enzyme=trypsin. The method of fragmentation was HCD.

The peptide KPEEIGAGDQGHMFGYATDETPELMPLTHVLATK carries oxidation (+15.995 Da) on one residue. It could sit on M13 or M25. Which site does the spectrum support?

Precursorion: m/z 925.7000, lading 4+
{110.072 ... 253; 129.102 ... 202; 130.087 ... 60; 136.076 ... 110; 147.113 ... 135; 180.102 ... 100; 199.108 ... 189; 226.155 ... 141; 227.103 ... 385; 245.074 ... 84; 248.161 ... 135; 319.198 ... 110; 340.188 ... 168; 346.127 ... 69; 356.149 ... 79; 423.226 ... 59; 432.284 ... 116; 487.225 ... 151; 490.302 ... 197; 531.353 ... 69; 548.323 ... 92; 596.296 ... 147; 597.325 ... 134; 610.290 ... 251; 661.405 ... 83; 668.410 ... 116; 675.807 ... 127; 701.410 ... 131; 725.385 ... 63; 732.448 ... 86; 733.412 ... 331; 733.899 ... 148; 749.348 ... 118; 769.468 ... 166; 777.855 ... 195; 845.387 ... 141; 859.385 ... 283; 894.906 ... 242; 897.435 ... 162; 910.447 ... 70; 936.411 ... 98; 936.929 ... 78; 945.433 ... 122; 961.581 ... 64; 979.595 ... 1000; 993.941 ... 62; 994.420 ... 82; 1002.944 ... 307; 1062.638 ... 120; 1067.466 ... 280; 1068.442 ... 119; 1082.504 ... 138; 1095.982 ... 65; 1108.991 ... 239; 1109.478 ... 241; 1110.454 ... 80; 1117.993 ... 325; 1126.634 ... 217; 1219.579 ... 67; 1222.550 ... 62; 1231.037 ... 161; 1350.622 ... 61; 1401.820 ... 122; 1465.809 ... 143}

site: M25 | peptide: KPEEIGAGDQGHMFGYATDETPELM(ox)PLTHVLATK. A modification at M25 accounts for y13²⁺ at 733.412, b19²⁺ at 1002.944 and b21²⁺ at 1117.993, whereas one at M13 does not.

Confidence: near certain
Marked peaks: 110.072: Imm-H | 129.102: y1-H2O | 130.087: y1-NH3 | 136.076: Imm-Y | 147.113: y1 | 199.108: internal TP | 226.155: b2 | 227.103: internal PE | 248.161: y2 | 319.198: y3 | 340.188: internal PEL | 346.127: internal TDE | 356.149: internal PEE | 432.284: y4 | 487.225: internal PELM(ox) | 490.302: y9²⁺ | 531.353: y5 | 548.323: internal PLTHV | 597.325: b5 | 610.290: b12²⁺ | 661.405: internal PLTHVL | 668.410: y6 | 675.807: b13²⁺ | 701.410: y13-CH4SO²⁺ | 725.385: b7 | 733.412: y13²⁺ | 749.348: b14²⁺ | 769.468: y7 | 777.855: b15²⁺ | 859.385: b16²⁺ | 894.906: b17²⁺ | 897.435: b9 | 945.433: b18²⁺ | 961.581: y9-H2O | 979.595: y9 | 993.941: b19-H2O²⁺ | 1002.944: b19²⁺ | 1062.638: y10-CH4SO | 1067.466: b20²⁺ | 1082.504: b11 | 1108.991: b21-H2O²⁺ | 1109.478: b21-NH3²⁺ | 1117.993: b21²⁺ | 1126.634: y10 | 1219.579: b12 | 1231.037: b23²⁺ | 1350.622: b13 | 1401.820: y13-CH4SO | 1465.809: y13